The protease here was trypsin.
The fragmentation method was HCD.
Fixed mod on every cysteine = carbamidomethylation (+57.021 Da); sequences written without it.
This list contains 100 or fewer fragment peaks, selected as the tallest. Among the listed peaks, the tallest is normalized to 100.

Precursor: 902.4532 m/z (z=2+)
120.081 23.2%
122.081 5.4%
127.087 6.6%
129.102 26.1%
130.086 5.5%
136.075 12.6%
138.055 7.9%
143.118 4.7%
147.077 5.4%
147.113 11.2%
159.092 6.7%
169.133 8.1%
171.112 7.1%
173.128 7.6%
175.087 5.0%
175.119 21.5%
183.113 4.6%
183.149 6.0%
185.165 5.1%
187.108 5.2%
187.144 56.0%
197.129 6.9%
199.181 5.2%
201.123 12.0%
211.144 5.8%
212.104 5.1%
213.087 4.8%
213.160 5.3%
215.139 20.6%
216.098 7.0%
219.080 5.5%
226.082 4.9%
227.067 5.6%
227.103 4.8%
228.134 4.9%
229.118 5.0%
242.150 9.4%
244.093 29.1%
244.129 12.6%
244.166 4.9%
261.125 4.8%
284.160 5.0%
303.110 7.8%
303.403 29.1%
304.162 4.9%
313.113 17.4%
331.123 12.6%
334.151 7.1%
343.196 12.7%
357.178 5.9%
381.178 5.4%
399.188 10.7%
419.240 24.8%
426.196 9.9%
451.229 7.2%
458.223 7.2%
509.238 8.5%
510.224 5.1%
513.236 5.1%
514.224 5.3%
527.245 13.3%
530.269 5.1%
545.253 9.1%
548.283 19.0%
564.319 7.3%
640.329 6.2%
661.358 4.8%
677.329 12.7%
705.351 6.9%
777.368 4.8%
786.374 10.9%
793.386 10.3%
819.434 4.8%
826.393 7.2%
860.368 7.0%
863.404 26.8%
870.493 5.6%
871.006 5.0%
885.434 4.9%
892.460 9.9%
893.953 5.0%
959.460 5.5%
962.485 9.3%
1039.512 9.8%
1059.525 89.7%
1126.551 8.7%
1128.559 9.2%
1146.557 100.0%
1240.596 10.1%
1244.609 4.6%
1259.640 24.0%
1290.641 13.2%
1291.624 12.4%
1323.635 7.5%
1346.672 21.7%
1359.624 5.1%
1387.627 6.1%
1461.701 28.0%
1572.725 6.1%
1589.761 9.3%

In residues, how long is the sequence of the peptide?
15 residues in total.

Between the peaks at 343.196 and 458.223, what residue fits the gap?
They sit 115.027 apart, and that matches aspartate (D) (residue mass 115.027).

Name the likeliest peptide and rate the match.
TIQDSISPVWEEPFR 0.99

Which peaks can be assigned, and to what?
120.081 is imm(F) | 159.092 is imm(W) | 173.128 is internal SI-CO | 175.119 is y1 | 183.113 is internal SI-H2O | 187.144 is a2 | 197.129 is b2-H2O | 201.123 is internal SI | 215.139 is b2 | 216.098 is internal QD-CO | 227.103 is internal EP | 242.150 is internal IQ | 244.093 is internal QD | 284.160 is internal SPV | 313.113 is internal QDS-H2O | 331.123 is internal QDS | 343.196 is b3 | 357.178 is internal IQD | 419.240 is y3 | 458.223 is b4 | 527.245 is b5-H2O | 530.269 is y8++ | 545.253 is b5 | 548.283 is y4 | 640.329 is b6-H2O | 677.329 is y5 | 786.374 is y13-H2O++ | 863.404 is y6 | 1059.525 is y8 | 1146.557 is y9 | 1259.640 is y10 | 1346.672 is y11 | 1461.701 is y12 | 1572.725 is y13-NH3 | 1589.761 is y13

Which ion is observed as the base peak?
The peak at m/z 1146.557 comes from y9, that is, the last 9 residues (SPVWEEPFR), charge 1+.

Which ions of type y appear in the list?
y1, y3, y4, y5, y6, y8, y9, y10, y11, y12 and y13.

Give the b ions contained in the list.
b2, b3, b4 and b5.